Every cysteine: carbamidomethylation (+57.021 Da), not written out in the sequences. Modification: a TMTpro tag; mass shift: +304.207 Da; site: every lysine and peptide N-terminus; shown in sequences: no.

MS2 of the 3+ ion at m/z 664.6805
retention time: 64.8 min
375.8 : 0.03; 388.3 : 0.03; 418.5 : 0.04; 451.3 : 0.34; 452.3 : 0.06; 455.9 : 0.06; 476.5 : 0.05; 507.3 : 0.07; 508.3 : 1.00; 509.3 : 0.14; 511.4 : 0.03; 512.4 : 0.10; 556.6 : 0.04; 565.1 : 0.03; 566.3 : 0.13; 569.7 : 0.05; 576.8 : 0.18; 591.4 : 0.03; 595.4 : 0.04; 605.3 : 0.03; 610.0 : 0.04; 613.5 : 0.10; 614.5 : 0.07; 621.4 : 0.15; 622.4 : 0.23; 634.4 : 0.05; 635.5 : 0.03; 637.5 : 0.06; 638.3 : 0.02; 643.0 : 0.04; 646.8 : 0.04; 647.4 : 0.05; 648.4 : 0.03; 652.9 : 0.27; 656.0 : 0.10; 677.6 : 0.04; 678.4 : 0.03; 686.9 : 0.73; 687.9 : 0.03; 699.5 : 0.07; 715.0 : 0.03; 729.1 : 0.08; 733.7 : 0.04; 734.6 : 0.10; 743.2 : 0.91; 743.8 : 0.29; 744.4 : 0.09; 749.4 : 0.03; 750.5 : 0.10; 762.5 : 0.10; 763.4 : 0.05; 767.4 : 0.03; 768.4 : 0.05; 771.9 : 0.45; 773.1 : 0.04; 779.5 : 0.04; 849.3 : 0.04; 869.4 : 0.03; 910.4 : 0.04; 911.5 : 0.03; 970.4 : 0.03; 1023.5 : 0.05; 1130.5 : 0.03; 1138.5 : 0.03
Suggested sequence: IMVDM[Oxidation]LDSDGSGK - likely or IM[Oxidation]VDMLDSDGSGK - unlikely
Protein: Calpain-2 catalytic subunit (CAPN2, P17655)
Position in protein: 579-591
Observed mass: 1991.020 Da
Marked peaks (top candidate):
ion	m/z
y1	451.3
y1 M+1	452.3
y2	508.3
y2 M+1	509.3
b6++	512.4
y3	595.4
b8++	613.5
y4-H2O	634.4
b11++	743.2
y5-H2O	749.4
y5-NH3	750.5
b12-H2O++	762.5
y5	767.4
b5	910.4
b5 M+1	911.5
b6	1023.5
b7	1138.5

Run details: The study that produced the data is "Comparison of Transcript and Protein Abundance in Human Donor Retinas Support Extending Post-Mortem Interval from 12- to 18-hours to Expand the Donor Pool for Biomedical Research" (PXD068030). The sample material stems from Homo sapiens. The peptides result from digestion with trypsin. Setup: Orbitrap Eclipse, CID. Expect fragment mass errors of up to 0.5 m/z.